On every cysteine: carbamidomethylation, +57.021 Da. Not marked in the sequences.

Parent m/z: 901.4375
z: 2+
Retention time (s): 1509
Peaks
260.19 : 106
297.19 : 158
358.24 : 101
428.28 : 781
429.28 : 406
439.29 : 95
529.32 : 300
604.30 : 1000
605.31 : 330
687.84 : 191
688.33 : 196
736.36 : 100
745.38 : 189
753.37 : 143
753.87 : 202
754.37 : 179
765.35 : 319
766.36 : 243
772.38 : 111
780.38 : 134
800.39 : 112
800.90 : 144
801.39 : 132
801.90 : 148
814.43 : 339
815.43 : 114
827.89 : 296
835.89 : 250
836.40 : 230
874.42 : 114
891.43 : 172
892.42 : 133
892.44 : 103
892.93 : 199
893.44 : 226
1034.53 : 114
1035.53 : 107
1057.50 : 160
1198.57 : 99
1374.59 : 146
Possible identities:
1. RFDGQPINETDTPAQL: very high
Modified residues: none
Molecular formula: C77H120N22O28
Calculated monoisotopic mass: 1800.8642 Da
Mass error: -2.1 ppm
Matched intensity: 49%
Bonds covered: 9 of 15
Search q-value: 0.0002
Observed mass: 1800.860 Da
Order not fixed by the main ion series: R1-Q5, P6-I7, T10-D11
Fragment ions: y2 260.19; y4 428.28; y5 529.32; y7 745.38; y8 874.42; y11 1198.57; b5 604.30; b7 814.43; b9 1057.50; b12 1374.59; b12^2+ 687.84; b13^2+ 736.36; b15^2+ 835.89; b5 13C 605.31; b7 13C 815.43

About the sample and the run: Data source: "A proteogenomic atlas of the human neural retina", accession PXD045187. The sample was prepared from Homo sapiens. Sample conditions: material: neural retina; clinical group: healthy (no visual impairment). The proteins were cleaved with chymotrypsin. Instrument = timsTOF Pro 2. MS2 resolution: low (0.5 m/z tolerance).